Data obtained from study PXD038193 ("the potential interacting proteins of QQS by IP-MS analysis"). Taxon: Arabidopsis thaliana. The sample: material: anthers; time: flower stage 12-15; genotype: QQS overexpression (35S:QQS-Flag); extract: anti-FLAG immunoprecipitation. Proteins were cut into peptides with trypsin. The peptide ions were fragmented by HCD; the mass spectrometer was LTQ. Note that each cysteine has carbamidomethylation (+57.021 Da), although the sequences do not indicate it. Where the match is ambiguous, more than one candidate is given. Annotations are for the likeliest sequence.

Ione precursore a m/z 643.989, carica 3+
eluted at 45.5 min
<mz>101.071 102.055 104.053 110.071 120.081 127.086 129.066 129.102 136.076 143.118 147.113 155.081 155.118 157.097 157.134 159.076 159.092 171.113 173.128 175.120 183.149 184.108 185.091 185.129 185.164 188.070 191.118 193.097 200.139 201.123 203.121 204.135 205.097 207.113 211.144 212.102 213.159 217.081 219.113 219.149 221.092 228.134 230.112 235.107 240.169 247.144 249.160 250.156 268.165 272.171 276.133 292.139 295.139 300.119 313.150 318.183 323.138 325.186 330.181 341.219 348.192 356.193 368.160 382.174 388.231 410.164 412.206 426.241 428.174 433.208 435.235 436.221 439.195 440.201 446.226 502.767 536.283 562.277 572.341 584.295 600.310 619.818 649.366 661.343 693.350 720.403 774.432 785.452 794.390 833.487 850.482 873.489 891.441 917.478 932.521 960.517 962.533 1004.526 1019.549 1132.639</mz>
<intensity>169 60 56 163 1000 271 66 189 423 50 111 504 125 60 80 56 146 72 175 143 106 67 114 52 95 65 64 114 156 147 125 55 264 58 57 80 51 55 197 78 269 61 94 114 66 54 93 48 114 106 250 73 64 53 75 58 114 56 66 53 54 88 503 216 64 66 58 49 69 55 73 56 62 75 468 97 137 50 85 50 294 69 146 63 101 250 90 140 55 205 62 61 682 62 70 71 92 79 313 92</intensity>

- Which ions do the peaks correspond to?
  - 175.12: y1 +R
- 388.23: y3 +NV
- 600.31: y5 +PD
- 794.39: y7 +GH
- 891.44: y8 +P
- 446.23: y8^2
- 1004.53: y9 +L
- 502.77: y9^2
- 584.30: y10^2 +Y
- 619.82: y11^2 +A
- 693.35: y12^2 +F
- 129.07: b2 +AG
- 230.11: b3 +T
- 212.10: b3-H2O
- 313.15: b4-H2O
- 428.17: b5-H2O
- 101.07: a2
- 268.17: internal LPG
- 292.14: internal PGH
- 318.18: internal VFA
- 348.19: internal AYL
- 382.17: internal FAY
- 433.21: internal DVFA
- 110.07: imm H
- 120.08: imm F
- 136.08: imm Y

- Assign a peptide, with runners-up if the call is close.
  AGTTDVFAYLPGHPDNVR
Probability: 99%

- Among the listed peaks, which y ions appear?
  y1, y3, y5, y7, y8, y9, y10, y11 and y12.

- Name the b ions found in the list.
  b2 and b3.

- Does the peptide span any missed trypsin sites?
  Zero missed sites.

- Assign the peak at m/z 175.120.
  The signal at m/z 175.120 is annotated y1: the last residue (R), charge 1+.